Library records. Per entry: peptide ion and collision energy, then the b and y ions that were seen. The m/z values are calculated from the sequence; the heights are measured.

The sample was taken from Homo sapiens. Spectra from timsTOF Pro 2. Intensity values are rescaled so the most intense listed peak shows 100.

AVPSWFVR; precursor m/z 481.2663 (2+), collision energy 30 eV
355.198=14 [b4]
421.256=27 [y3]
607.335=77 [y4]
694.367=59 [y5]
791.420=100 [y6]
890.488=12 [y7]

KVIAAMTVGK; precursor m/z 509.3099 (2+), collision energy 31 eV
303.203=13 [y3]
341.255=18 [b3]
404.250=9 [y4]
412.292=15 [b4]
483.329=16 [b5]
535.291=22 [y5]
606.328=17 [y6]
614.369=20 [b6]
677.365=47 [y7]
715.417=12 [b7]
790.449=100 [y8]
814.486=8 [b8]
871.507=9 [b9]
889.518=29 [y9]

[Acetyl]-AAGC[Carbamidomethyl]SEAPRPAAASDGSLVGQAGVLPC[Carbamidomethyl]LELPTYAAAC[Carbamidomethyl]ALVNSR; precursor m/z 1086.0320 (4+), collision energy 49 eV
262.151=27 [y2]
376.194=63 [y3]
475.262=45 [y4]
588.346=100 [y5]
598.298=8 [y11^2+]
618.219=57 [b6]
648.822=8 [y12^2+]
659.383=48 [y6]
689.256=56 [b7]
697.348=65 [y13^2+]
819.414=38 [y7]
890.451=8 [y8]
934.434=31 [b20^2+]
942.410=61 [b9]
961.488=52 [y9]
1003.495=38 [y18^2+]
1032.526=67 [y10]
1033.982=65 [b22^2+]
1060.037=83 [y19^2+]
1110.500=64 [b11]
1138.082=47 [y21^2+]
1181.537=68 [b12]
1393.689=45 [y13]
1598.686=35 [b17]

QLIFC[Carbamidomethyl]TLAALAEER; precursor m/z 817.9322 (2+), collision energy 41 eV
355.234=59 [b3]
433.204=61 [y3]
504.241=58 [y4]
688.362=69 [y6]
759.400=88 [y7]
763.381=41 [b6]
872.484=100 [y8]
973.531=98 [y9]
1133.562=41 [y10]
1280.630=48 [y11]
1393.714=19 [y12]

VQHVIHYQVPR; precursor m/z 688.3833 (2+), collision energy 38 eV
365.193=48 [b3]
464.262=43 [b4]
577.346=59 [b5]
662.362=16 [y5]
714.405=100 [b6]
799.421=37 [y6]
912.505=35 [y7]
1011.573=24 [y8]
1148.632=45 [y9]

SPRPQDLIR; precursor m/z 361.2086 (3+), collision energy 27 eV
288.203=31 [y2]
341.193=33 [b3]
371.216=48 [y6^2+]
401.287=100 [y3]
449.267=34 [y7^2+]
497.793=83 [y8^2+]
516.314=67 [y4]
566.305=24 [b5]
644.373=19 [y5]
681.331=40 [b6]
741.425=49 [y6]
794.416=4 [b7]